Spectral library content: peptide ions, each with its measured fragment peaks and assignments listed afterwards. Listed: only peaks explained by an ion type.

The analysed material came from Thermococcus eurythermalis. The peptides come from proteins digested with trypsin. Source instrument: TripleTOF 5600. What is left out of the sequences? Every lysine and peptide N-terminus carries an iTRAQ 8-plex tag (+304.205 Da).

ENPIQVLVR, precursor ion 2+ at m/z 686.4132
158.091	2	y1-NH3
175.117	11	y1
274.187	2	y2
339.203	4	internal PIQ
370.245	2	y3-NH3
387.275	3	y3
406.256	2	a1
434.250	18	b1
486.335	2	y4
520.299	2	a2
548.292	17	b2
614.397	4	y5
645.346	2	b3
727.488	2	y6
758.446	2	b4
824.535	26	y7
886.488	8	b5
921.556	3	y8-NH3
938.579	18	y8
985.560	5	b6
1098.644	4	b7
1197.721	2	b8
1371.821	100	precursor
Reliability: 0.99

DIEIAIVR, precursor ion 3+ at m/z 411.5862
158.090	39	y1-NH3
175.116	100	y1
257.158	15	y2-NH3
274.189	37	y2
305.210	15	cleaved tag
387.272	22	y3
392.239	28	a1
420.234	86	b1
458.301	25	y4
571.390	22	y5
662.354	11	b3
Reliability: 0.99

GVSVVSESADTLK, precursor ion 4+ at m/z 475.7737
305.209	7	cleaved tag
362.229	100	b1
433.312	17	a2
451.318	59	y1
461.297	44	b2
530.331	16	b3-H2O
548.331	27	b3
564.399	8	y2
629.398	7	b4-H2O
647.402	19	b4
746.471	8	b5
Reliability: 0.99

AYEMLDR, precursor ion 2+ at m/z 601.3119
136.073	6	imm. Y
158.091	5	y1-NH3
175.117	43	y1
273.119	5	y2-NH3
376.243	18	b1
386.198	5	y3-NH3
403.233	3	y3
534.268	13	y4
539.309	7	b2
640.359	3	a3
663.312	6	y5
668.348	18	b3
799.397	7	b4
826.381	12	y6
1201.612	100	precursor
Reliability: 0.99